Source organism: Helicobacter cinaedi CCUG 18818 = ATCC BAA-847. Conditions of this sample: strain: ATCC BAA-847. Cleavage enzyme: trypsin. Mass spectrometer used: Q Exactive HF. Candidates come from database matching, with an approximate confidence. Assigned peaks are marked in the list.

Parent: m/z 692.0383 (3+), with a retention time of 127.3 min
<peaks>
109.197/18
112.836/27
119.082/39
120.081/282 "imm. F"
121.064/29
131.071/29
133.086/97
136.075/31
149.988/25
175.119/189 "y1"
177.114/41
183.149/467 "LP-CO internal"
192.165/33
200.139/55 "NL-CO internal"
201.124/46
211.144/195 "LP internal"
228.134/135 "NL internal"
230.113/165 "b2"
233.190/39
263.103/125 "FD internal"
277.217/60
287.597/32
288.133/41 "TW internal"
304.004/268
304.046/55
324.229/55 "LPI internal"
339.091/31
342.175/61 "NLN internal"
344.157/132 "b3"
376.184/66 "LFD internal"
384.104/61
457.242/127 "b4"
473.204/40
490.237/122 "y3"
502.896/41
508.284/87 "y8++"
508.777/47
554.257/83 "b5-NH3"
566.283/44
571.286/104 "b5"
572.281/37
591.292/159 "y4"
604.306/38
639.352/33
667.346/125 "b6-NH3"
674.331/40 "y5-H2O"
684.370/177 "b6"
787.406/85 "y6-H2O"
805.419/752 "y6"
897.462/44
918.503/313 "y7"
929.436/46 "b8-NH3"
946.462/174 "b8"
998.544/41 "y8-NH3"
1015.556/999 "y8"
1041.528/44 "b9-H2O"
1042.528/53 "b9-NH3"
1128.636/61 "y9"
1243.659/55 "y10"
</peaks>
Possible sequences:
1. TQNLNLFDLPILTTWER - very strong
Formula: C95H148N24O28; Precursor mass error: +1.7 ppm; Matched intensity: 81%; Bond coverage: 13 of 16; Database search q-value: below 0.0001; Protein: 3-octaprenyl-4-hydroxybenzoate decarboxylase (yigC, A0AAI8MNU3); Position in protein: 136-152; Observed mass: 2073.093 Da; Residues whose order the peaks leave open: T1-Q2, L12-T13, W15-E16